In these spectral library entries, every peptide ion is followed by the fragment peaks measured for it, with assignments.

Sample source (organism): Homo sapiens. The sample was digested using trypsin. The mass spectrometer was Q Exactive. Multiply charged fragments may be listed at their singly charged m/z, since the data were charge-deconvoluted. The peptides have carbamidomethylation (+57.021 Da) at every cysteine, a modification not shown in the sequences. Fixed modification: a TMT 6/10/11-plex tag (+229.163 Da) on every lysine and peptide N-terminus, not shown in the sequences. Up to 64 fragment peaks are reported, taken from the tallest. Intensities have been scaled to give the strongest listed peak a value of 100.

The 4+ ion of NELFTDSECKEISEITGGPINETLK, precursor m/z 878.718
1) 183.149; 15.1%
2) 185.595; 3.3%
3) 192.192; 6.9%
4) 210.501; 5.0%
5) 230.170; 22.3% <cleaved tag>
6) 247.008; 3.6%
7) 291.562; 4.0%
8) 376.276; 39.4% <y1>
9) 434.668; 4.1%
10) 437.246; 5.7%
11) 473.256; 9.8% <b2>
12) 474.327; 6.7%
13) 489.361; 51.7% <y2>
14) 517.399; 4.5%
15) 555.951; 7.4%
16) 562.019; 5.5%
17) 586.339; 8.6% <b3>
18) 590.407; 49.2% <y3>
19) 714.736; 4.9%
20) 719.449; 9.5% <y4>
21) 733.409; 15.9% <b4>
22) 795.843; 5.9%
23) 833.494; 45.0% <y5>
24) 842.935; 6.0%
25) 867.871; 7.0%
26) 928.998; 5.6%
27) 949.490; 23.4% <b6>
28) 1043.623; 7.1% <y7>
29) 1146.399; 6.0%
30) 1380.634; 6.3%
31) 1600.847; 8.1%
32) 1676.504; 7.0%
33) 1787.481; 6.2%
34) 1811.886; 62.7% <b11>
35) 1846.188; 6.0%
36) 1924.976; 21.1% <b12>
37) 2141.046; 100.0% <b14>
38) 2214.853; 6.3%
39) 2254.134; 13.6% <b15>
40) 2469.213; 76.2% <b18>
41) 2639.560; 6.7%
42) 2887.776; 7.2%
43) 3453.761; 6.8%
44) 3597.084; 10.5%
How sure: 99%

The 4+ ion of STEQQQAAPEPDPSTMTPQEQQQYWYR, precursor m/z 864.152
1) 157.097; 3.0% <PS-CO internal>
2) 175.119; 13.2% <y1>
3) 183.076; 16.7%
4) 185.092; 7.8% <PS internal>
5) 199.108; 19.8% <TP internal>
6) 201.087; 30.0%
7) 213.087; 8.6% <PD internal>
8) 226.118; 11.7% <PQ internal>
9) 227.102; 25.8% <PE internal>
10) 230.170; 21.4% <cleaved tag>
11) 240.098; 23.2% <EQ-H2O internal>
12) 257.124; 10.0% <QQ internal>
13) 258.107; 5.2% <EQ internal>
14) 268.129; 9.7%
15) 274.149; 3.4%
16) 298.139; 6.1% <APE internal>
17) 317.202; 3.3% <b1>
18) 330.129; 31.6%
19) 346.691; 3.1%
20) 351.128; 7.0%
21) 355.161; 6.6% <PQE internal>
22) 368.155; 4.6%
23) 376.275; 9.7%
24) 410.721; 4.6%
25) 418.249; 14.8% <b2>
26) 421.171; 5.8% <STMT internal>
27) 439.181; 11.9% <PEPD internal>
28) 519.296; 5.7% <a3>
29) 524.261; 18.1% <y3>
30) 547.292; 66.5% <b3>
31) 564.320; 9.9%
32) 602.370; 5.6%
33) 647.353; 4.4% <a4>
34) 675.350; 78.8% <b4>
35) 687.326; 13.3% <y4>
36) 690.403; 4.7%
37) 692.375; 5.1%
38) 775.414; 5.2% <a5>
39) 790.448; 7.3%
40) 803.408; 58.5% <b5>
41) 815.380; 11.2% <y5>
42) 903.475; 3.9% <a6>
43) 909.486; 5.1%
44) 931.466; 40.8% <b6>
45) 933.491; 7.8%
46) 943.443; 15.5% <y6>
47) 956.401; 4.1%
48) 976.179; 5.4%
49) 1002.504; 57.2% <b7>
50) 1054.476; 3.6% <y7-NH3>
51) 1071.497; 21.8% <y7>
52) 1073.540; 35.8% <b8>
53) 1200.544; 22.9% <y8>
54) 1246.773; 17.9%
55) 1249.145; 4.0%
56) 1299.635; 3.5% <b10>
57) 1425.651; 100.0% <y10>
58) 1433.223; 5.2%
59) 1526.699; 11.6% <y11>
60) 1943.871; 6.9%
61) 2653.402; 10.6%
62) 2796.481; 10.3%
63) 2866.442; 9.6%
64) 3022.570; 97.3%
How sure: 99%